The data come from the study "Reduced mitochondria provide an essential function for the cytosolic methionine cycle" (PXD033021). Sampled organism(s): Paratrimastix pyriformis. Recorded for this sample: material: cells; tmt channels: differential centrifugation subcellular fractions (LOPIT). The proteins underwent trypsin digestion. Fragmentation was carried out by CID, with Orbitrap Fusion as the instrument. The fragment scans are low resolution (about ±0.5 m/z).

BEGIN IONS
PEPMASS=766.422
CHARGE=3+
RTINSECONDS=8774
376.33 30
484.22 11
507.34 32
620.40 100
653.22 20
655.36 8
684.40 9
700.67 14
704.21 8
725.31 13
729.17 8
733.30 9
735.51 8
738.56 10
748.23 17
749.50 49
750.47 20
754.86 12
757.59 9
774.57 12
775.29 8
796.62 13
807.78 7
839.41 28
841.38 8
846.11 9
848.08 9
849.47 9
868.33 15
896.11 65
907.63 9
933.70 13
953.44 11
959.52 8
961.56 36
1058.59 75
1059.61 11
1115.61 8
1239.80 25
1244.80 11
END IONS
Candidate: [TMT6plex]-IVVNSGC[Carbamidomethyl]VPM[Oxidation]FVELMK[TMT6plex], probability 0.99
PTMs: a TMT 6/10/11-plex tag on the N-terminus, carbamidomethylation on C7, oxidation on M10 and a TMT 6/10/11-plex tag on K16 | Elemental formula: C97[13C]8H175N21[15N]2O27S3 | Calculated mass: 2296.2399 Da | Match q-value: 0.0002 | Protein match: Importin subunit alpha (PAPYR_148, A0ABQ8UV00) | Protein positions: 157-172 | Neutral mass: 2296.244 Da
What each peak is:
- y1, 376.33
- y2, 507.34
- y3, 620.40
- b4, 655.36
- b11++, 725.31
- y4, 749.50
- y4 isotope, 750.47
- b12++, 775.29
- b13++, 839.41
- b14++, 896.11
- b7, 959.52
- b15++, 961.56
- b8, 1058.59
- b8 isotope, 1059.61
- y8, 1239.80